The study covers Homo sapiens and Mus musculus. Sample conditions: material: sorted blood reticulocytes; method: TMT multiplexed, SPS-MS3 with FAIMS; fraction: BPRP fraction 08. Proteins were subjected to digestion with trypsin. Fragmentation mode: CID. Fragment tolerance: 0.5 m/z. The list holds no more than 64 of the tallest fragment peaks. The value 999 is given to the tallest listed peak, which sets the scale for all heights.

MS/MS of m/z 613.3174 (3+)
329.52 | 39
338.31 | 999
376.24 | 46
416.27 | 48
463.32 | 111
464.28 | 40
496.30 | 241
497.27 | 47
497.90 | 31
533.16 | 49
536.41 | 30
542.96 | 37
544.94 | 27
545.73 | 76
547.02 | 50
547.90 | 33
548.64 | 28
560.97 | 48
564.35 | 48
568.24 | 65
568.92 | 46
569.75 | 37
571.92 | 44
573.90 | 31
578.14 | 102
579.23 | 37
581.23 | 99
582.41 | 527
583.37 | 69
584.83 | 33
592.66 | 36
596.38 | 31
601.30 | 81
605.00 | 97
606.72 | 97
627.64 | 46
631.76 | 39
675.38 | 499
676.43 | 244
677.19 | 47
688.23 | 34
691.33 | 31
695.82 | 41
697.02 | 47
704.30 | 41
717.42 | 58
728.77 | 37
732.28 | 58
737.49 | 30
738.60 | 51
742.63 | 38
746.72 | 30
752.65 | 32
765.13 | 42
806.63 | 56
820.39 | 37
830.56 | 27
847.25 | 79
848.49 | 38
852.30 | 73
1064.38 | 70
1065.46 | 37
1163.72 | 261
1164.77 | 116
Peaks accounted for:
m/z 338.31: y4++
m/z 376.24: y1
m/z 463.32: y2
m/z 464.28: y2 M+1
m/z 496.30: y7++
m/z 545.73: y8++
m/z 578.14: y3
m/z 579.23: y3 M+1
m/z 581.23: y9++
m/z 582.41: b11++
m/z 675.38: y4
m/z 676.43: y4 M+1
m/z 847.25: b8
m/z 1064.38: b10
m/z 1065.46: b10 M+1
m/z 1163.72: b11
m/z 1164.77: b11 M+1
Match: ILDGMFAVC(cam)GVPDSK(tmt), 99%
PTMs: carbamidomethylation on C9 and a TMT 6/10/11-plex tag on K15; Monoisotopic mass: 1836.9317 Da; Intensity explained: 63%; Bond coverage: 8 of 14; Observed mass: 1836.930 Da